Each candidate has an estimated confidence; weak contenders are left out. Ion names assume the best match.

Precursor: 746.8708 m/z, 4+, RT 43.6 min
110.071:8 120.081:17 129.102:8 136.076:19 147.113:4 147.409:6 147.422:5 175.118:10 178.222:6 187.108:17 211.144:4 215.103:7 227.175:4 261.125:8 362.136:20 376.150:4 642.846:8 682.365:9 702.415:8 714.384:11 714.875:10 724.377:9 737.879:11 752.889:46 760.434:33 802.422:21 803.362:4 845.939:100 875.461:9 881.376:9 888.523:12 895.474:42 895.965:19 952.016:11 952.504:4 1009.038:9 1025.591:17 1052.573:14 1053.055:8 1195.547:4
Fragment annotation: 110.071 (immonium H), 120.081 (immonium F), 136.076 (immonium Y), 175.118 (y1), 187.108 (a2), 215.103 (b2), 261.125 (internal-M(ox)L), 362.136 (b3), 642.846 (y10++), 724.377 (y11++), 752.889 (y12++), 760.434 (y6), 802.422 (y13++), 845.939 (y14++), 881.376 (b7), 888.523 (y7), 895.474 (y15++), 895.965 (y15++ 13C), 952.016 (y16++), 952.504 (y16++ 13C), 1009.038 (y17++), 1025.591 (y8)
Rank 1: DVM(ox)LENYSNLVSVGYC(cam)VHKPEVIFR, very high
Mods: oxidation on M3 and carbamidomethylation on C16
Molecular formula: C133H206N34O40S2
Backbone bonds with an ion: 15 of 24
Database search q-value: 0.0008
Observed mass: 2983.454 Da

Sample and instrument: Synthetic tryptic peptides representing human proteins were made in pools of about 1,000 peptides and measured by LC-MS/MS. Runs differ by peptide pool and by fragmentation method (HCD, CID, ETD, EThCD), to build a spectral library for deep-learning spectrum prediction. Experimental condition: run type: standard; material: synthetic tryptic peptide pool. Peptides were fragmented with HCD and the spectra were recorded on Orbitrap Fusion ETD. Material: synthetic peptides.